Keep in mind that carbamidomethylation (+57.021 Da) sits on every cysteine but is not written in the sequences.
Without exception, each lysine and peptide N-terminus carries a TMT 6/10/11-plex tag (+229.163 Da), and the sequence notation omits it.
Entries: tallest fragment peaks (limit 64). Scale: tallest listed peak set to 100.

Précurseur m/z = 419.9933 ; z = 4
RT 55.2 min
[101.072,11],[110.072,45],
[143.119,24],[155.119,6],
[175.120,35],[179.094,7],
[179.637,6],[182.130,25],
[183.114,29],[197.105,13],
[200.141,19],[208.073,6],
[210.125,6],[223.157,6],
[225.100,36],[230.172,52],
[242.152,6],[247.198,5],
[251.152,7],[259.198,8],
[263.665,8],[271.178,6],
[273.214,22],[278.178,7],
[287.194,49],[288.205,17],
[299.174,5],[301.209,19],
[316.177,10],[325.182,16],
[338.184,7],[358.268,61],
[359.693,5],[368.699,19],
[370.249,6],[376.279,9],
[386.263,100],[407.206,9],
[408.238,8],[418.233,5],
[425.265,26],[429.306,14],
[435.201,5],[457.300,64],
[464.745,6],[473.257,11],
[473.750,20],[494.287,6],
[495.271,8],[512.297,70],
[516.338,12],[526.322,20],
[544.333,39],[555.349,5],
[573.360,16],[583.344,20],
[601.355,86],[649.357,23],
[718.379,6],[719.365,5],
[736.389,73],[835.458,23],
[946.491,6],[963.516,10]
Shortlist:
1) GVASGIQVSHSHIR: very high
Mods: only the fixed ones
Molecular formula: C69[13C]4H122N23[15N]O21
Calculated monoisotopic mass: 1675.9321 Da
Mass error: +7.1 ppm
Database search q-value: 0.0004
From protein: Large ribosomal subunit protein bL28 (rpmB, B8FS67)
Neutral mass: 1675.944 Da
Interpreted peaks: imm. Q 101.072, imm. H 110.072, y1 175.120, internal SH-28 197.105, internal HI-28 223.157, internal SH 225.100, intact tag 230.172, internal IQ 242.152, internal HI 251.152, a1 259.198, y2-17 271.178, b1 287.194, y2 288.205, internal GIQ 299.174, y5-18(2+) 316.177, y5(2+) 325.182, internal SHI 338.184, a2 358.268, y6-18(2+) 359.693, y6(2+) 368.699, b2 386.263, y3-17 408.238, y7(2+) 418.233, y3 425.265, a3 429.306, b3 457.300, y8-18(2+) 473.257, y8-17(2+) 473.750, y4-18 494.287, y4-17 495.271, y4 512.297, a4 516.338, b4-18 526.322, b4 544.333, a5 573.360, b5-18 583.344, b5 601.355, y5 649.357, y6-18 718.379, y6-17 719.365, y6 736.389, y7 835.458, y8-17 946.491, y8 963.516

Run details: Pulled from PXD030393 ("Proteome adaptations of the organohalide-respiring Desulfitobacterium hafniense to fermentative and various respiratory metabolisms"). In terms of species, the sample is from Desulfitobacterium hafniense DCB-2. Recorded for this sample: strain: DCB-2; material: cells; extract: OFF-Gel peptide fraction; fraction: 12. The peptides come from proteins digested with trypsin. Peptides were fragmented with HCD and the spectra were recorded on Orbitrap Fusion Lumos.